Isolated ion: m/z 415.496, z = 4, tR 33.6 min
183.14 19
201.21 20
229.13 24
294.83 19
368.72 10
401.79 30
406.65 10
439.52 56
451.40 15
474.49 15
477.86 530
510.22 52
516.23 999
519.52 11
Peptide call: LDDLVRPYVHK[+304.2071]
Estimated probability: 0.99
Mods: a TMTpro tag on K11
Chemical formula: C70[13C]7H124N18[15N]2O20
Calculated mass: 1657.9476 Da
Cleavages seen: 4 of 10
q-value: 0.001
From protein: Splicing factor 3B subunit 1 (SF3B1, O75533)
Species: Homo sapiens
Order not fixed by the main ion series: V5-K11
Fragment annotation: 229.13 -> b2, 401.79 -> y7+++, 439.52 -> y8+++, 477.86 -> y9+++ or b8-H2O++, 516.23 -> y10+++

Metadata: Sample organism: Homo sapiens. The enzyme used for digestion was trypsin. Fragmented using CID. The fragment scans are low resolution (about ±0.5 m/z).